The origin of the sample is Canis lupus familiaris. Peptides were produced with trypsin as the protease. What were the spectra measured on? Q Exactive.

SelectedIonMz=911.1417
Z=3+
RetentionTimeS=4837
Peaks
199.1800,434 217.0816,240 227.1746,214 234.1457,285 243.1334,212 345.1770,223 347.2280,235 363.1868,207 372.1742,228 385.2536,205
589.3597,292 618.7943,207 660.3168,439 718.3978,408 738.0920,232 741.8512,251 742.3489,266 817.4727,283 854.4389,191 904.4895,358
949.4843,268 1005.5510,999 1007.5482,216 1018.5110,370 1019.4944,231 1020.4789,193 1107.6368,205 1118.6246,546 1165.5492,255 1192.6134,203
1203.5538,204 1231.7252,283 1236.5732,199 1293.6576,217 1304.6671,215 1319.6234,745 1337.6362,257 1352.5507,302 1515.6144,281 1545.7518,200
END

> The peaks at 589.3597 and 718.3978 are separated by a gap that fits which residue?
A residue mass of 129.0426, that of glutamate (E), matches the observed gap of 129.0381.

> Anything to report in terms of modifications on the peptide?
No modifications to list.

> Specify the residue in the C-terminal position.
K = lysine.

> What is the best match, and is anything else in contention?
EAVVHGLNESEATYLITSVELLESK
Confidence: 99%

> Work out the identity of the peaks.
234.1457 = y2 | 363.1868 = y3 | 589.3597 = y5 | 718.3978 = y6 | 817.4727 = y7 | 904.4895 = y8 | 1005.5510 = y9 | 1118.6246 = y10 | 1231.7252 = y11 | 949.4843 = b9 | 1165.5492 = b11 | 1236.5732 = b12 | 618.7943 = b12^2 | 1337.6362 = b13 | 345.1770 = y3-18 | 1018.5110 = b10-18 | 1019.4944 = b10-17 | 1319.6234 = b13-18 | 660.3168 = b13-18^2 | 741.8512 = b14-18^2 | 742.3489 = b14-17^2 | 199.1800 = int. LI-28 | 217.0816 = int. ES | 227.1746 = int. LI | 243.1334 = int. EL

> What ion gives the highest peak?
The ion observed at m/z 1005.5510 is y9. It represents the last 9 residues (TSVELLESK), charge 1+.